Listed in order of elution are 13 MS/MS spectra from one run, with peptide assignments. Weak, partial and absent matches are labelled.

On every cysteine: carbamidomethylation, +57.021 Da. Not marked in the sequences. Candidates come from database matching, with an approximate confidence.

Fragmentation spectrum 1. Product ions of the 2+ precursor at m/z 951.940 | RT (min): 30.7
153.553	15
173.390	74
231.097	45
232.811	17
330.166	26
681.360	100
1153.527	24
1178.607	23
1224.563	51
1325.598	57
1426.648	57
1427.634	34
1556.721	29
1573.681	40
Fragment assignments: y6 681.360; y10 1153.527; y11 1224.563; y12 1325.598; y13 1426.648; b2 231.097; b3 330.166
Match: TEVFTTADDNQPSVEIH (90%)
Precursor neutral mass: 1901.865 Da
Residues whose order the peaks leave open: T1-E2, D8-Q11, P12-H17

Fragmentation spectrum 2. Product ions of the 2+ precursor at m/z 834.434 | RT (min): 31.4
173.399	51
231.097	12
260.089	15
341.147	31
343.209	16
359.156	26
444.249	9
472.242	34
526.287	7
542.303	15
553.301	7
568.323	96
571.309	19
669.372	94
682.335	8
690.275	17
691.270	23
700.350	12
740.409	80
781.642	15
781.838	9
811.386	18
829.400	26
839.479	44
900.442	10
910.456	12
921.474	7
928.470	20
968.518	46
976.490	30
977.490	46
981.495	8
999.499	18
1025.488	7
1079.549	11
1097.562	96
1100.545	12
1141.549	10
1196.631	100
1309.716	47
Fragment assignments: y3 343.209; y5 568.323; y6 669.372; y7 740.409; y8 839.479; y9 968.518; y10 1097.562; y11 1196.631; y12 1309.716; b3 260.089; b4 359.156; b5 472.242; b6 571.309; b7 700.350; b8 829.400; b9 928.470; b10 999.499; b11 1100.545; y10-H2O 1079.549; b4-H2O 341.147; b6-H2O 553.301; b7-H2O 682.335; b8-H2O 811.386; b9-H2O 910.456; b10-H2O 981.495; a5 444.249
Match: N[Deamidated]GSVIVEEVATPQPAR (99%)
Precursor neutral mass: 1666.853 Da
Residues whose order the peaks leave open: N1-S3, P12-Q13, P14-R16

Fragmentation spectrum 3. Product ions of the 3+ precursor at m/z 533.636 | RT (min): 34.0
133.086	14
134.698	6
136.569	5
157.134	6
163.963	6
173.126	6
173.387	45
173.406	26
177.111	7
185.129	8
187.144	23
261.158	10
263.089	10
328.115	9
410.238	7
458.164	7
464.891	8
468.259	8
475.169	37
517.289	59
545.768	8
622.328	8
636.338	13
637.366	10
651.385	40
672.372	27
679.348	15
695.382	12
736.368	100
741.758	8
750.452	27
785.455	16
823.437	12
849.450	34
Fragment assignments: y6 622.328; y7 679.348; y8 736.368; y9 849.450; y15++ 672.372; b2 185.129; b8 651.385; b9 750.452; y9-CH4SO 785.455; a2 157.134
Match: IAAPVAAGVLGGSM[Oxidation]LGAK (90%)
Precursor neutral mass: 1597.886 Da
Residues whose order the peaks leave open: I1-A2, P4-G8, S13-K18

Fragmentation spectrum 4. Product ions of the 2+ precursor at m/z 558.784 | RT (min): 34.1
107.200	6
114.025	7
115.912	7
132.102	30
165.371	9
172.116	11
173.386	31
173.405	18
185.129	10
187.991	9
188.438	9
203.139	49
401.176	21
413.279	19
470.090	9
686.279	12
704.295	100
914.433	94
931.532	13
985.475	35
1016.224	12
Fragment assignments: y1 132.102; y2 203.139; y4 413.279; b6 704.295; b7++ 401.176; b8 914.433; b9 985.475; y2-H2O 185.129; b6-H2O 686.279
Match: KADEEMPIAL (80%)
Precursor neutral mass: 1115.553 Da

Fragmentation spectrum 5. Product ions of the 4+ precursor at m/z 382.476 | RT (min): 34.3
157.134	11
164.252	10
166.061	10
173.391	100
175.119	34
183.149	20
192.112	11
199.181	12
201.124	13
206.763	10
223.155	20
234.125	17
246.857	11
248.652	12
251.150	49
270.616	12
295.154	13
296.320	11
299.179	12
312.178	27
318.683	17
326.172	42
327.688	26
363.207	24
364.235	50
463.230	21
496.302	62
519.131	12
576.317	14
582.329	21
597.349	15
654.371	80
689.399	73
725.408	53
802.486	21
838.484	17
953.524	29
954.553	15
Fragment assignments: y1 175.119; y2 312.178; y3++ 192.112; y4 496.302; y4++ 248.652; y5 597.349; y5++ 299.179; y6 654.371; y6++ 327.688; y7 725.408; y7++ 363.207; y8 838.484; y9 953.524; y11++ 582.329; b3 364.235; b6 689.399; b7 802.486; y2-NH3 295.154; y6-H2O++ 318.683; a2 199.181; internal LH-CO 223.155; internal LH 251.150; internal PLD 326.172; internal HPLD 463.230
Match: LLHPLDLAGTLAHR (95%)
Precursor neutral mass: 1525.875 Da
Residues whose order the peaks leave open: L1-H3, P4-L5

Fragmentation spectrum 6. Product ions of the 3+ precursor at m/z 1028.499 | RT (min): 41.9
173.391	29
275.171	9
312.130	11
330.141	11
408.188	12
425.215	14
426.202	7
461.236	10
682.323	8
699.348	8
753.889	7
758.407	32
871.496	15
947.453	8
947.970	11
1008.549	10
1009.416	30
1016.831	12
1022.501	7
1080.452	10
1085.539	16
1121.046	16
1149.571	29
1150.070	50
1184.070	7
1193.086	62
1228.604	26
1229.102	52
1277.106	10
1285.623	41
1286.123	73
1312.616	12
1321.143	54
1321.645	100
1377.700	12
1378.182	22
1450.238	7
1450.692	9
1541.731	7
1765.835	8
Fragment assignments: y3 275.171; y5 461.236; y8 758.407; y9 871.496; y10 1008.549; y18++ 947.453; y20++ 1085.539; y21++ 1121.046; y22++ 1149.571; y23++ 1193.086; y24++ 1228.604; y25++ 1285.623; y26++ 1321.143; y27++ 1377.700; b4 330.141; b8 699.348; y23-H2O++ 1184.070; y25-NH3++ 1277.106; y26-NH3++ 1312.616; b4-H2O 312.130; b5-H2O 425.215; b5-NH3 426.202; b8-NH3 682.323; prec-H2O+++ 1022.501; y22++ iso1 1150.070; y24++ iso1 1229.102; y25++ iso1 1286.123; y26++ iso1 1321.645
Match: ANGSIANASGALYEW[Trp->Kynurenin]AGGYAFHLPTVADAGK (35%)
Precursor neutral mass: 3082.475 Da

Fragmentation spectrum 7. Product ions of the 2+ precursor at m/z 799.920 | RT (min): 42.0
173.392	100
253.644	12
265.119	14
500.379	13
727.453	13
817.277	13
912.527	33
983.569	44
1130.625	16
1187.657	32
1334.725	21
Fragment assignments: y9 912.527; y10 983.569; y11 1130.625; y12 1187.657; y13 1334.725; b2 265.119
Match: TYFGFANPLGGSVIR (90%)
Precursor neutral mass: 1597.825 Da
Residues whose order the peaks leave open: T1-Y2, N7-R15

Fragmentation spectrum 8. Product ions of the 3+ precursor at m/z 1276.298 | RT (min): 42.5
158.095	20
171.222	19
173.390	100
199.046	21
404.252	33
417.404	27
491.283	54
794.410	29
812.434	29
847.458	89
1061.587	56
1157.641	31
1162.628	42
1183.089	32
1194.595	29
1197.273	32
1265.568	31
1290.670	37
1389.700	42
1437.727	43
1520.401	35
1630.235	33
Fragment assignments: y4 404.252; y5 491.283; y8 847.458; y10 1061.587; y11 1162.628; y13 1437.727
Match: SLSVNTNISAIEAYNNLNATNNAM[Oxidation]QTTIN[Deamidated]QLSSGLK (30%); SLSVNTNISAIEAYNNLNATNNAM[Oxidation]QTTINQ[Deamidated]LSSGLK (25%)
These differ only in where the modification sits.
Precursor neutral mass: 3825.872 Da

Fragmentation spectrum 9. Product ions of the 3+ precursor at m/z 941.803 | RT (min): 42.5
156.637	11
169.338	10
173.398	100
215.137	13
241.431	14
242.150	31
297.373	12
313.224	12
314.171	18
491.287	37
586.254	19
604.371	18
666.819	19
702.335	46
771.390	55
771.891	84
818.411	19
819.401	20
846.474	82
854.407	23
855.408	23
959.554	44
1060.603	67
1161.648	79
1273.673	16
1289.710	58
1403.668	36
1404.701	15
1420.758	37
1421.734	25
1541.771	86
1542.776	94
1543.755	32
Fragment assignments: y5 491.287; y6 604.371; y8 846.474; y9 959.554; y10 1060.603; y11 1161.648; y12 1289.710; y13 1420.758; b3 314.171; b7 818.411; b13 1403.668; a2 215.137; internal QL 242.150
Match: IEAYNNLNATNNAMQTTINQLSSGLK (90%)
Precursor neutral mass: 2822.387 Da
Residues whose order the peaks leave open: I1-A3, Y4-L7, N8-A13, N19-Q20, S22-K26

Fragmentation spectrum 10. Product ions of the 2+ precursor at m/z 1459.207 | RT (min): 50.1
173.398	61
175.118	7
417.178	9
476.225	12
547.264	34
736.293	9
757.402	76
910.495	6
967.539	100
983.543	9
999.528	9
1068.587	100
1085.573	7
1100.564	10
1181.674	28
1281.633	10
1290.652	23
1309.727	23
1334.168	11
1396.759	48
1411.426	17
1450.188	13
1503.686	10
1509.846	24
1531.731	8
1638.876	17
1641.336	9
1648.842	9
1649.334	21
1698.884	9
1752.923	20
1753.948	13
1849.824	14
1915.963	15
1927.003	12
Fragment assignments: y1 175.118; y3 476.225; y4 547.264; y6 757.402; y8 967.539; y9 1068.587; y10 1181.674; y11 1309.727; y12 1396.759; y13 1509.846; y14 1638.876; y15 1752.923; y16 1915.963; y21++ 1290.652; y22++ 1334.168; b15 1849.824; y21-H2O++ 1281.633; b4-H2O 417.178; b6-H2O 736.293; prec-H2O++ 1450.188
Match: SYSPTW[Dioxidation]FTYNELSQITPLPIAWDR (85%)
Precursor neutral mass: 2916.399 Da
Residues whose order the peaks leave open: S1-Y2, P4-T8, P17-L18, P19-I20, W22-D23

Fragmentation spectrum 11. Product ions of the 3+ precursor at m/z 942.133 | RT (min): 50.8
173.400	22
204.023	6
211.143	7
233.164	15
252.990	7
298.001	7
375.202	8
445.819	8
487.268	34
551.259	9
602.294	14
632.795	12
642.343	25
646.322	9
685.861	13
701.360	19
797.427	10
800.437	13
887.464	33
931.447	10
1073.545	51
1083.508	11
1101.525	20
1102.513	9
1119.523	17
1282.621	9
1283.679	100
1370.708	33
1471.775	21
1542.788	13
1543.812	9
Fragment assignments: y4 487.268; y5 602.294; y6 701.360; y7 800.437; y8 887.464; y9 1073.545; y11 1283.679; y11++ 642.343; y12 1370.708; y12++ 685.861; y13 1471.775; y14 1542.788; y24++ 1282.621; b3 375.202; b6 646.322; b9 931.447; b11 1119.523; b11-H2O 1101.525; b11-NH3 1102.513; a2 233.164; internal PI 211.143
Match: FLNAQ[Deamidated]AGDLSTYATSPIWSVVDGPWK (85%); FLN[Deamidated]AQAGDLSTYATSPIWSVVDGPWK (10%)
These differ only in where the modification sits.
Precursor neutral mass: 2823.377 Da
Residues whose order the peaks leave open: F1-L2, A4-A6, G7-L9, S10-T11, P16-I17, G23-K26

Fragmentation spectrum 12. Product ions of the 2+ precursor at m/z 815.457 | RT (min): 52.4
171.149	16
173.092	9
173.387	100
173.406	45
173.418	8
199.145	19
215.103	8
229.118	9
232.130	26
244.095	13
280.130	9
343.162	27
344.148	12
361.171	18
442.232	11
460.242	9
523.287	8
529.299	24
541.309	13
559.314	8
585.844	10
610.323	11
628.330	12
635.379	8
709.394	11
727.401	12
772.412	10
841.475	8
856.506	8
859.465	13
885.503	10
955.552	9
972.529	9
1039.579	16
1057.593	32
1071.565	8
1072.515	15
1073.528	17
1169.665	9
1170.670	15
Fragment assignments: y2 232.130; y3 361.171; y4 460.242; y7 772.412; y8 885.503; b2 199.145; b6 559.314; b11 1057.593; b12 1170.670; y2-NH3 215.103; y3-H2O 343.162; y3-NH3 344.148; y4-H2O 442.232; b6-H2O 541.309; b7-H2O 628.330; b8-H2O 727.401; b11-H2O 1039.579; a2 171.149
Match: VVSTTASVLQALVQ[Deamidated]NV (95%)
Precursor neutral mass: 1628.899 Da
Residues whose order the peaks leave open: S3-A6, S7-V8, Q10-A11, N15-V16

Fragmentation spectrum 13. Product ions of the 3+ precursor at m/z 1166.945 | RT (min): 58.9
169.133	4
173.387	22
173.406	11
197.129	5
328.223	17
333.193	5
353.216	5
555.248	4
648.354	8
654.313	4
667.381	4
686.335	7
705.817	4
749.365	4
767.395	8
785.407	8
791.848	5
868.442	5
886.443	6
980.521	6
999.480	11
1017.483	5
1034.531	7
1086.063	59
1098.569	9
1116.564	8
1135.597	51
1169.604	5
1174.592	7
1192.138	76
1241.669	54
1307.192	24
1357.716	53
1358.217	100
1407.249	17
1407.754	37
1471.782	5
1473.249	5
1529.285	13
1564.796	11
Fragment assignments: y2 333.193; y5 648.354; y9 1034.531; y20++ 1086.063; y21++ 1135.597; y22++ 1192.138; y23++ 1241.669; y24++ 1307.192; y25++ 1357.716; y26++ 1407.249; y27++ 1471.782; y28++ 1529.285; y29++ 1564.796; b7 686.335; b8 785.407; b9 886.443; b10 1017.483; b11 1116.564; b4-H2O 353.216; b8-H2O 767.395; b9-H2O 868.442; b10-H2O 999.480; b14-H2O 1407.754; internal VP-CO 169.133; internal VP 197.129; y25++ iso1 1358.217
Match: GLSIADEVTMVIVPDLVTAATRPDGTIDLAMWK (90%)
Precursor neutral mass: 3497.813 Da
Residues whose order the peaks leave open: G1-I4, P14-D24, G25-D28, L29-M31, W32-K33

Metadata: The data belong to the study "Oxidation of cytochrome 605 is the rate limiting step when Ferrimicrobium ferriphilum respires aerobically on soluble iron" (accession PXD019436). The analysed material came from Ferrimicrobium acidiphilum DSM 19497. Recorded for this sample: run type: fraction series; strain: DSM 19497; material: cells; fraction: basic reverse phase fraction 04. Proteolysis: trypsin. Mass spectrometer: Orbitrap Fusion. Fragmentation method: HCD.